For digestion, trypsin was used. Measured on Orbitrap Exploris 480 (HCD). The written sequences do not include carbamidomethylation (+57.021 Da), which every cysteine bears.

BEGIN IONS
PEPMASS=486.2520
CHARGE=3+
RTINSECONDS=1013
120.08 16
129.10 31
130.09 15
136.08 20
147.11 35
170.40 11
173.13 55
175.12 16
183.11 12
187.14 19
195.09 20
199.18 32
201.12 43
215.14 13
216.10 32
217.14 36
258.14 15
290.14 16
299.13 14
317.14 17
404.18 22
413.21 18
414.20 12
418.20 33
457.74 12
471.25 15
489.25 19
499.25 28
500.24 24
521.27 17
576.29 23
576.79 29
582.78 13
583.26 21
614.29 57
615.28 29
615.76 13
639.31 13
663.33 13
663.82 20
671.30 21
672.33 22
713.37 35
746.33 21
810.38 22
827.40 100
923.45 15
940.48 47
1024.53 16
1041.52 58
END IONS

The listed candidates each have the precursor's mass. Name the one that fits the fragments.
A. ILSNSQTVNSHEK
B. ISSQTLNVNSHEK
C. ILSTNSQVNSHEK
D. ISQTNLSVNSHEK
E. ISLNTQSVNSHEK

Pick B, ISSQTLNVNSHEK. Matched b and y ion counts: 6 for A, 11 for B, 6 for C, 7 for D and 7 for E.

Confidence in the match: high
Annotated peaks: 147.11: y1, 413.21: y3, 500.24: y4, 614.29: y5, 827.40: y7, 414.20: y7++, 940.48: y8, 1041.52: y9, 521.27: y9++, 672.33: y12++, 201.12: b2, 129.10: y1-H2O, 130.09: y1-NH3, 258.14: y2-H2O, 299.13: y5-NH3++, 810.38: y7-NH3, 923.45: y8-NH3, 576.29: y10-H2O++, 663.33: y12-H2O++, 663.82: y12-NH3++, 183.11: b2-H2O, 499.25: b5-H2O, 582.78: b11-NH3++, 173.13: a2, 187.14: int. TL-CO, 215.14: int. TL, 216.10: int. SQ, 317.14: int. SQT, 404.18: int. SSQT, 576.79: y10-H2O++ 13C